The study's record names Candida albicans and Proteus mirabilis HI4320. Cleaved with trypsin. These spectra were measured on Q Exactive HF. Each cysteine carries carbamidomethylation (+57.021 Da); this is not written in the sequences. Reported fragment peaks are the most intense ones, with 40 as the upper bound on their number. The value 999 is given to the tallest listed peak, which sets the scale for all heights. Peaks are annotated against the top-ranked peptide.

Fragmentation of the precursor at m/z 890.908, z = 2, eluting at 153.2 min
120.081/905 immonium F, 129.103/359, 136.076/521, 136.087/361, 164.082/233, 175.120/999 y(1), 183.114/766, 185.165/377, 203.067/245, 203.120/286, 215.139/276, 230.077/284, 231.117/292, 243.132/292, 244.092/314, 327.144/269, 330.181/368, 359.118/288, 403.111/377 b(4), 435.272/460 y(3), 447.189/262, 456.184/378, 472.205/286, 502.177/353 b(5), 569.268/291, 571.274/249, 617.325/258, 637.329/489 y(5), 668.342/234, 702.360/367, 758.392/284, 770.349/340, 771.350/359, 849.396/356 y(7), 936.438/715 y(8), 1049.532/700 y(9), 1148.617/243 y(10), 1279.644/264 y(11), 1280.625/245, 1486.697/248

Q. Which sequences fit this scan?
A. DGN[Deamidated]DVMVLSPDSDFLR
How sure: probable
Lower-ranked matches: none

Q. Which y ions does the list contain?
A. y1, y3, y5, y7, y8, y9, y10 and y11.